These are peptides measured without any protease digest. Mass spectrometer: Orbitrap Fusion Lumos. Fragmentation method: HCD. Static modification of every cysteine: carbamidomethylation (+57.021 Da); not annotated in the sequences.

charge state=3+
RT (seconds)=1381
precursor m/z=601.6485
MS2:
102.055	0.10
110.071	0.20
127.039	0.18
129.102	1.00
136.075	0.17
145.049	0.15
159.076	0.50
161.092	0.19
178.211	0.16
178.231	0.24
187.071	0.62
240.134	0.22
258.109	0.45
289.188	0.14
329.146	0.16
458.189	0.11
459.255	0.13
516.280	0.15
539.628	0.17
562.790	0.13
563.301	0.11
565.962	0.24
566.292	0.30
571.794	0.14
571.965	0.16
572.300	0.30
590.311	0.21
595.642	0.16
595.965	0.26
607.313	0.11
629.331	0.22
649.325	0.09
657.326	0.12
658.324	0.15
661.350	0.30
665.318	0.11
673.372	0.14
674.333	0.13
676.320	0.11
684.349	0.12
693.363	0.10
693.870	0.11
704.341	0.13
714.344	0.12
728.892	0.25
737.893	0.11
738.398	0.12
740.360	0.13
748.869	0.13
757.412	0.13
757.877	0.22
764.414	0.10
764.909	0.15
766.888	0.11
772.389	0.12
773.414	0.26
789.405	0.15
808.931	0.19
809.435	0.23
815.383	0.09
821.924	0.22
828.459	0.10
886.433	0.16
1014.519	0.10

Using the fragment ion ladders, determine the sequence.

The precursor's neutral mass is 1801.924 Da, given m/z 601.6485 and charge 3+.

With water plus a proton (19.018) as the starting point, the y ladder from the C-terminus reads:
y2 161.092: +142.074 = tentatively A + A
y3 289.188: +128.096 = K
y ion 590.311: +301.123 = a gap that may be D + W (this step gives no order)
y ion 661.350: +71.039 = A
y ion 789.405: +128.055 = Q
Taking the last y ion from MH+ leaves 1013.53 = a gap, not read here

Reading from the N-terminal end, the b series starts at a proton (1.007):
b ion 187.071: +186.064 = a gap that may be W, or A + D, or E + G (this step gives no order)
b ion 258.109: +71.038 = A
b ion 329.146: +71.037 = A
b ion 458.189: +129.043 = E
b ion 657.326: +199.137 = a gap that may be A + K (this step gives no order)
b ion 714.344: +57.018 = G
b ion 815.383: +101.039 = T
b ion 886.433: +71.050 = A
b ion 1014.519: +128.086 = K

Together the steps give [186.064]AAE[199.137]GTAKQA[301.123]K[142.074], with each open stretch written as its mass.

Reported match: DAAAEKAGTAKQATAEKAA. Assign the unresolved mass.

186.064: DA, 186.064 by calculation
199.137: KA, 199.132 by calculation
301.123: TAE, 301.127 by calculation
142.074: AA, 142.074 by calculation
The peptide's calculated mass is 1801.917 Da.

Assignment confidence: 99%
Peak labels:
imm. E: 102.055
a2: 159.076
y2: 161.092
b2: 187.071
b3: 258.109
y3: 289.188
b4: 329.146
b5: 458.189
y9^2+: 459.255
y17^3+: 539.628
b12-H2O^2+: 562.790
y18^3+: 563.301
b12^2+: 571.794
y6-H2O: 572.300
y6: 590.311
p-H2O^3+: 595.642
p-NH3^3+: 595.965
b13^2+: 607.313
b14-NH3^2+: 649.325
b7: 657.326
y7: 661.350
y14^2+: 673.372
b15-H2O^2+: 684.349
b15^2+: 693.363
b15^2+ isotope: 693.870
b8: 714.344
y15-H2O^2+: 728.892
y15^2+: 737.893
y15^2+ isotope: 738.398
b16-H2O^2+: 748.869
b16^2+: 757.877
y16-H2O^2+: 764.414
y16-NH3^2+: 764.909
y8-NH3: 772.389
y16^2+: 773.414
y8: 789.405
y17^2+: 808.931
y17^2+ isotope: 809.435
b9: 815.383
b17^2+: 821.924
b10: 886.433
b11: 1014.519